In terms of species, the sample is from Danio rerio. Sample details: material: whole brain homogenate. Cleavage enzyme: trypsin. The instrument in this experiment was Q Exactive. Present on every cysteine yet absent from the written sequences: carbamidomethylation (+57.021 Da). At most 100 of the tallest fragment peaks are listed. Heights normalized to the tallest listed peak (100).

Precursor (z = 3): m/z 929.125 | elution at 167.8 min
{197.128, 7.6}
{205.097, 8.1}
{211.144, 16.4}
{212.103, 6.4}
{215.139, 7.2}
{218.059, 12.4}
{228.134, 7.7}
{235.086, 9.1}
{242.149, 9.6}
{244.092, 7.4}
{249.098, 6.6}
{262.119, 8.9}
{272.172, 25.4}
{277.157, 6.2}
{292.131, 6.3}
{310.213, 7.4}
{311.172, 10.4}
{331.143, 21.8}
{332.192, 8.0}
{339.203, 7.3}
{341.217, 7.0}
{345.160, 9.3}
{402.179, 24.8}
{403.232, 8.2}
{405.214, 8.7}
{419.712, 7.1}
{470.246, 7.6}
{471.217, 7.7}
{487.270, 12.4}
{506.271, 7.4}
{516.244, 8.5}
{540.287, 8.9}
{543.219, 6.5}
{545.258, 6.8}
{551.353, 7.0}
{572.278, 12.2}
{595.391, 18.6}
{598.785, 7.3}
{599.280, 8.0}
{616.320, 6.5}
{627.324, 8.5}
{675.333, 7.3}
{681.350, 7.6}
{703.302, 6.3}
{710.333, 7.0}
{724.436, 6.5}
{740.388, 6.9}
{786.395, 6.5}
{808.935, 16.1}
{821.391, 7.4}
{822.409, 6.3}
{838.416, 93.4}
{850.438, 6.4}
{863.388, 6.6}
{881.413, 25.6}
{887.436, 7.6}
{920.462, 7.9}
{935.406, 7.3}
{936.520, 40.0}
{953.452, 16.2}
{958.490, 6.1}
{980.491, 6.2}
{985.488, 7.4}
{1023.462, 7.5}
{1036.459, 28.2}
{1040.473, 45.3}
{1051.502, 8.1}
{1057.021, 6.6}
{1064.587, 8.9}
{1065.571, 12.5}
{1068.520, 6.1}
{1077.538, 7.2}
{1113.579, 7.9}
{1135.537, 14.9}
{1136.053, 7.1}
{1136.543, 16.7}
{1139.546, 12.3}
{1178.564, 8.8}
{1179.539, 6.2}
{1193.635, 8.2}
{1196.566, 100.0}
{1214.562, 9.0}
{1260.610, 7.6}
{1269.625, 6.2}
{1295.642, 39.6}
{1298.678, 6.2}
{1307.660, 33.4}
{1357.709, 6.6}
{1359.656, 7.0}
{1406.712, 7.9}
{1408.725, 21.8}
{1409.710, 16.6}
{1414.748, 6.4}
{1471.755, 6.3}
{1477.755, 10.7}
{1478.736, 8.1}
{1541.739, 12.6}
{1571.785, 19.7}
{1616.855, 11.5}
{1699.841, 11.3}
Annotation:
332.192: y3
403.232: y4
540.287: y5
627.324: y6
838.416: y8
419.712: y8++
953.452: y9
1040.473: y10
1139.546: y11
1196.566: y12
598.785: y12++
1295.642: y13
1408.725: y14
1571.785: y15
786.395: y15++
1699.841: y17
850.438: y17++
985.488: y20++
1136.053: y23++
345.160: b3
402.179: b4
616.320: b6
887.436: b9
1214.562: b13
821.391: y8-NH3
1023.462: y10-NH3
1178.564: y12-H2O
1179.539: y12-NH3
1068.520: b11-H2O
1359.656: b14-H2O
197.128: internal LT-H2O
212.103: internal PN
215.139: internal LT
218.059: internal CG
277.157: internal YL
292.131: internal GAY
331.143: internal LCG
405.214: internal GAYL
Candidate sequences: {"ALCGLTEAAAQGAYLVGVSDPNSHAGQK": 0.99}
PTMs: only the fixed ones
Chemical formula: C118H189N35O41S
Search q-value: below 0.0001
Protein: Talin-1 isoform X1 (tln1, A0A8M2B1K5)
Position in protein: 1450-1477
Protein's organism: Danio rerio
Neutral mass: 2784.353 Da
Order not shown by the fragments: A1-C3, E7-A8, A10-Q11, G12-A13, P21-N22, G26-K28